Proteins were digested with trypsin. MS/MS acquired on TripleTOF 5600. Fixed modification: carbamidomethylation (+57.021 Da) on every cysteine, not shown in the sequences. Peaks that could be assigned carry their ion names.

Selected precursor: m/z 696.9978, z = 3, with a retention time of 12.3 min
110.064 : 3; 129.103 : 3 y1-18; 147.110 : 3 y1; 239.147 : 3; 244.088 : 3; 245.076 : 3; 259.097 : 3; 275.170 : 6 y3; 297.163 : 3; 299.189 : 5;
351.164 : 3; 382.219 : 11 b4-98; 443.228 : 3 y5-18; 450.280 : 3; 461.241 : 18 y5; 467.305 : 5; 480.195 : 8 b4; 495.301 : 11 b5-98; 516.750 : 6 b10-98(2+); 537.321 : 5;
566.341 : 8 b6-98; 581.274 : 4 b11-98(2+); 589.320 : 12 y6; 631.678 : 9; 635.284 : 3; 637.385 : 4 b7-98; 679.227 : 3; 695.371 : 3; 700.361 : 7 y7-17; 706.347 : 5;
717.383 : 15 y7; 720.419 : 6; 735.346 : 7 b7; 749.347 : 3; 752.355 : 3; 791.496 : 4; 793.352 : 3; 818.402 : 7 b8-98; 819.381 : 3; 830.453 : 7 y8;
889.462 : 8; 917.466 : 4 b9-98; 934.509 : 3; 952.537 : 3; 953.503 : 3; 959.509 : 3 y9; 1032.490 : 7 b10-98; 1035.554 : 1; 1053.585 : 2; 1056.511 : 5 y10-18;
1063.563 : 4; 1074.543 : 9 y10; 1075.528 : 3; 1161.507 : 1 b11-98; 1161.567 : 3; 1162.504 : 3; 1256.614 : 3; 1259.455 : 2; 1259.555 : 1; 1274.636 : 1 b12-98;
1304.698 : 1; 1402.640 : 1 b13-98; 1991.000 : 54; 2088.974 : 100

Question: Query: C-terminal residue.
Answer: Lysine [K].

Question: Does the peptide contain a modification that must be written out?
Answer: Yes, report phosphorylation on T4 and phosphorylation on T8.

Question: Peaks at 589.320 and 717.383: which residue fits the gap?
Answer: Spacing 128.063 -> glutamine (Q), residue mass 128.059.

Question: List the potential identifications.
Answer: AART(ph)IAAT(ph)VDEIQKGEGAK
Reliability: near certain
Next best: none found

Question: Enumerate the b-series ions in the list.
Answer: b4 and b7.

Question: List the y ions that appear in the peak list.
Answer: y1, y3, y5, y6, y7, y8, y9 and y10.

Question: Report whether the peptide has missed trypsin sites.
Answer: 2, located after R3 and K14.